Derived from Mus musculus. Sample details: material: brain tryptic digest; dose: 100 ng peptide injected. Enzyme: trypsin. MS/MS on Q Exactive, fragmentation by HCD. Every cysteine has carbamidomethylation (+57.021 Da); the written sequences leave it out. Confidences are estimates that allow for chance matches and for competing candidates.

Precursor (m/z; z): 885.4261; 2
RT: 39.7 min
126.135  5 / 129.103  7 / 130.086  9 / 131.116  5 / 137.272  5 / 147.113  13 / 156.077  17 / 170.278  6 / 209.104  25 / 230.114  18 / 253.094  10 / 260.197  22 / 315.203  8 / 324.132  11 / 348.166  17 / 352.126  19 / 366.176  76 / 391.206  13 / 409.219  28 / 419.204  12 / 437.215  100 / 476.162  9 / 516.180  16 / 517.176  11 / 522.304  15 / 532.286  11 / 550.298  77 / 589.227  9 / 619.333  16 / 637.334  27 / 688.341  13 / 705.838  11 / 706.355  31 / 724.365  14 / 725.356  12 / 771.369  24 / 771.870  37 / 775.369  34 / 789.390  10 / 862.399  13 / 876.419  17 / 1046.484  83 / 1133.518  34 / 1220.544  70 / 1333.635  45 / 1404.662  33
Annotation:
147.11,y1 +K
260.20,y2 +I
775.37,y6
862.40,y7 +S
1046.48,y9 +PS
1133.52,y10 +S
1220.54,y11 +S
1333.64,y12 +L
1404.66,y13 +A
771.37,y14²⁺ +H
366.18,b3 +LDH
437.22,b4 +A
550.30,b5 +L
637.33,b6 +S
724.37,b7 +S
129.10,y1-H2O
130.09,y1-NH3
348.17,b3-H2O
419.20,b4-H2O
532.29,b5-H2O
706.36,b7-H2O
409.22,a4
522.30,a5
876.42,parent-H2O²⁺
209.10,int. HA
253.09,int. DH
324.13,int. DHA
516.18,int. PCEE
771.87,y14²⁺ 13C
Ranking:
1. LDHALSSPSSPCEEIK (prob. 0.99)
Molecular formula: C74H120N20O28S
Monoisotopic mass: 1768.8302 Da
Share of listed intensity explained: 83%
Cleavages seen: 10 of 15
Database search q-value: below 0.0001
Order taken from the database: L1-D2, P8-S9, P11-E14